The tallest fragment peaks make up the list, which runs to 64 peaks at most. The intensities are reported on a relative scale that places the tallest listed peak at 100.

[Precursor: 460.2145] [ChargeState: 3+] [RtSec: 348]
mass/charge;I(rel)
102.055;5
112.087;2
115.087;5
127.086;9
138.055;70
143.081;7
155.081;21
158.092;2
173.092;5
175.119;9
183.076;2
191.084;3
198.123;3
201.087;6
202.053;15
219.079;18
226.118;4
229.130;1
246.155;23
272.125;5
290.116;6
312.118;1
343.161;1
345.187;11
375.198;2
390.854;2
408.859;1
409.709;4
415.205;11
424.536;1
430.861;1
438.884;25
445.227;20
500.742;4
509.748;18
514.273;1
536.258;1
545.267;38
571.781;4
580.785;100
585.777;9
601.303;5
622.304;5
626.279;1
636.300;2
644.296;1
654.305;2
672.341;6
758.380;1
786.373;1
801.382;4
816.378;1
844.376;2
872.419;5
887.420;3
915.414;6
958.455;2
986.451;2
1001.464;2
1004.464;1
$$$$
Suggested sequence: AM[+15.9949]AAEAEASREAR (confidence 90%)
Modified residues: oxidation on M2
Elemental formula: C53H91N19O22S
Calculated mass: 1377.6307 Da
Precursor mass error: -6.5 ppm
Intensity explained: 72%
Protein match: Stomatin (STOM, P27105)
Location: 206-218
Observed mass: 1377.622 Da
Ion assignments: 102.055 is imm E; 112.087 is imm R-NH3; 115.087 is AA-CO internal; 143.081 is AA internal; 155.081 is b2-CH4SO; 158.092 is y1-NH3; 173.092 is AE-CO internal; 175.119 is y1; 183.076 is AE-H2O internal; 191.084 is a2; 201.087 is AE internal; 219.079 is b2; 226.118 is b3-CH4SO; 229.130 is y2-NH3; 246.155 is y2; 272.125 is AAE internal; 290.116 is b3; 343.161 is AAEA internal; 345.187 is y6^2; 375.198 is y3; 409.709 is y7^2; 438.884 is parent-CH4SO^3; 445.227 is y8^2; 500.742 is y9-H2O^2; 509.748 is y9^2; 514.273 is y4-NH3; 536.258 is y10-H2O^2; 545.267 is y10^2; 571.781 is y11-H2O^2; 580.785 is y11^2; 601.303 is y5-NH3; 622.304 is y12-CH4SO^2; 626.279 is b7-CH4SO; 654.305 is y12^2; 672.341 is y6-NH3; 801.382 is y7-NH3; 872.419 is y8-NH3; 1001.464 is y9-NH3

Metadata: Sample: Homo sapiens. The sample: method: Q Exactive, LC-MS/MS. Peptides were generated by digestion with trypsin. The data were collected using HCD fragmentation.